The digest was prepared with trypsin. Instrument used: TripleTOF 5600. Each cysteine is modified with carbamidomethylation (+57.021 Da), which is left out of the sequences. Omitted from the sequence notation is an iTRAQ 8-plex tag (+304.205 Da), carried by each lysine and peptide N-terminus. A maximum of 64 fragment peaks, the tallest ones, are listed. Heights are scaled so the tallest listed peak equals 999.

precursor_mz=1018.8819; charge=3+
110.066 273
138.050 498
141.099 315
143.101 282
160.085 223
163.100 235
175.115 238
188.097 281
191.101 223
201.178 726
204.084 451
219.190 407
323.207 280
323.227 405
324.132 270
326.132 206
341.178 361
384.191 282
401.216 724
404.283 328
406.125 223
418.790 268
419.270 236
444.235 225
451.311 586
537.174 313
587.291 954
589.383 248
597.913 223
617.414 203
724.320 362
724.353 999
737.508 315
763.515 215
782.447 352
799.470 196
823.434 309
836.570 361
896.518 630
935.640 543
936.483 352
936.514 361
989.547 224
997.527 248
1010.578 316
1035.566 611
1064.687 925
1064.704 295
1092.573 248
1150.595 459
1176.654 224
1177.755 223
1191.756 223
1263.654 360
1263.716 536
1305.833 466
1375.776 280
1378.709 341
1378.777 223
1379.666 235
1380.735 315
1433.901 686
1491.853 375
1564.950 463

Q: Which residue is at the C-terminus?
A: That is arginine (R).

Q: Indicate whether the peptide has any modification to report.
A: No modification to report.

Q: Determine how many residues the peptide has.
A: Length: 21 residues.

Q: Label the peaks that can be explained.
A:
175.115	y1
384.191	y3-NH3
401.216	y3
418.790	b2 2+
589.383	b5 2+
724.320	y6
737.508	b1
782.447	b8 2+
836.570	b2
896.518	b10 2+
935.640	b3
936.483	y8
1010.578	b12 2+
1035.566	y9
1064.687	b4
1150.595	y10
1177.755	b5
1263.654	y11
1305.833	b6
1378.709	y12

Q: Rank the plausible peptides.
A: KVVELQEELDIDVLVHGEPER, 99%

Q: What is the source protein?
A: 5-methyltetrahydropteroyltriglutamate--homocysteine S-methyltransferase (Ahy_B10g106140, A0A444X9V2), residues 525 to 545 (other genes whose proteins hold it: 3).